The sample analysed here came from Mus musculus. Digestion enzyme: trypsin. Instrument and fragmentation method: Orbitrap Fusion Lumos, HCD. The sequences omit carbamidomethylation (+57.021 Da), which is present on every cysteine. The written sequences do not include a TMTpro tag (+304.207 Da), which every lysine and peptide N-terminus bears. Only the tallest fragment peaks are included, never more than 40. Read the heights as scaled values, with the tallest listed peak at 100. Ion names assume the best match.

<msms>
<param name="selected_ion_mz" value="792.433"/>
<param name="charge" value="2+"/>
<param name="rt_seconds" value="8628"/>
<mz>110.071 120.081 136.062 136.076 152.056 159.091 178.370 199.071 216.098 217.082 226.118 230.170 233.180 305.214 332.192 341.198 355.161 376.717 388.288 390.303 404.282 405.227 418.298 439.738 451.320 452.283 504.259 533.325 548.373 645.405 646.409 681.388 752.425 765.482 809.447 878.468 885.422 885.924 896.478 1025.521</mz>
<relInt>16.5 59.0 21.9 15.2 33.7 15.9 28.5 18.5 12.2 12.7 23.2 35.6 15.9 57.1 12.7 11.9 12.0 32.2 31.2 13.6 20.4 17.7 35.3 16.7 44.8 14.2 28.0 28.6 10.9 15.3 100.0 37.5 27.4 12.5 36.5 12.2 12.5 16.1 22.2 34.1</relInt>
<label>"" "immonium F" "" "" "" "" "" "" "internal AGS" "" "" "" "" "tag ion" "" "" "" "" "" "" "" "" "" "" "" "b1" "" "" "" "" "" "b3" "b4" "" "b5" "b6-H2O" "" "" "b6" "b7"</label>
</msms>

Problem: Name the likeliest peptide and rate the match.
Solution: FTQAGSEVSALLG, 99%

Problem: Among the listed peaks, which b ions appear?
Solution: b1, b3, b4, b5, b6 and b7.